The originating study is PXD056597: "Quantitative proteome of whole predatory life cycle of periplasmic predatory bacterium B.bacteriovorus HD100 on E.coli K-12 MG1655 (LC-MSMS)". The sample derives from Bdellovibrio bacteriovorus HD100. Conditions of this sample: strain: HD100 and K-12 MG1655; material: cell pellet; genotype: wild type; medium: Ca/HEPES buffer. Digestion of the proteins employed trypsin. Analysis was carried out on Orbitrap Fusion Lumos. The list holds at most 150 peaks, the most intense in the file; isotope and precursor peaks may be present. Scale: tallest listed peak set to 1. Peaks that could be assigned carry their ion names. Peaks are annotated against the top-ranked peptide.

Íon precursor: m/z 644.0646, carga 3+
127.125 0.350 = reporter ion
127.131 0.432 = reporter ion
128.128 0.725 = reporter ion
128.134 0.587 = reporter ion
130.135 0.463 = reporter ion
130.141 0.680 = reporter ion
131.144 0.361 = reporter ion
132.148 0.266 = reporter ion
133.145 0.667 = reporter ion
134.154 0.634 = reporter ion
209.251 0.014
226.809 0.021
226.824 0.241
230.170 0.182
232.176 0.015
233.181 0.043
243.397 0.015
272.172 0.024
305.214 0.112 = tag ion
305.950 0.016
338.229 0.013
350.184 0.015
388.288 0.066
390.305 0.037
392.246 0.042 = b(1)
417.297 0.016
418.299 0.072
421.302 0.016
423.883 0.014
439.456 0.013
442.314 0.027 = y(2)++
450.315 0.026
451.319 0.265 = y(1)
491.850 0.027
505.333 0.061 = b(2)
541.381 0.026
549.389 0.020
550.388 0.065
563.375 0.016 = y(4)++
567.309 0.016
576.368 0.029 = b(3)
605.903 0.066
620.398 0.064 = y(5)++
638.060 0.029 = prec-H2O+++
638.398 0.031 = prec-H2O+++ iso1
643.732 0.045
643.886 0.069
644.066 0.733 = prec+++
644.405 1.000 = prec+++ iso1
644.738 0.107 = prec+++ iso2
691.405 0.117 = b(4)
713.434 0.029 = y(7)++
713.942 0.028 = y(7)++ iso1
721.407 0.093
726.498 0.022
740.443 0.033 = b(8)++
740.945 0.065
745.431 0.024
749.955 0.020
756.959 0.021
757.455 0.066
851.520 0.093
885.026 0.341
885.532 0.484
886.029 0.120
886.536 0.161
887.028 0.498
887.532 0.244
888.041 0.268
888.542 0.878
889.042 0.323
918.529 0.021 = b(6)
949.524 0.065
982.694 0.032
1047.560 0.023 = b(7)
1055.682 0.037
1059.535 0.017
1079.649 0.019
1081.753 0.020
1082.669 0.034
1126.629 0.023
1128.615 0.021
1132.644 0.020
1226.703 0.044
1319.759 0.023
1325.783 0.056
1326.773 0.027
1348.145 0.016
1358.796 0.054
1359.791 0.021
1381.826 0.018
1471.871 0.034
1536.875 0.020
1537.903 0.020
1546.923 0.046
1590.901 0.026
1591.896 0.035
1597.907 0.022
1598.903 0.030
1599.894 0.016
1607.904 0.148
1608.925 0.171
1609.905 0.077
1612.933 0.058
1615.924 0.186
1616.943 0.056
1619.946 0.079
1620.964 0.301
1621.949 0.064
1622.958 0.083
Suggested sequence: [+304.2071]-SLADNLEK[+304.2071]K[+304.2071]
Conf.: probable, 90%
Also possible: n/a
PTMs: a TMTpro tag on the N-terminus, a TMTpro tag on K8 and a TMTpro tag on K9 | Precursor mass error: +0.2 ppm | Matched intensity: 53% | Cleavages seen: 8 of 8 | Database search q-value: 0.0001 | Source protein: histidine kinase (Bd3613, Q6MHD7) | Species: Bdellovibrio bacteriovorus | Precursor neutral mass: 1929.172 Da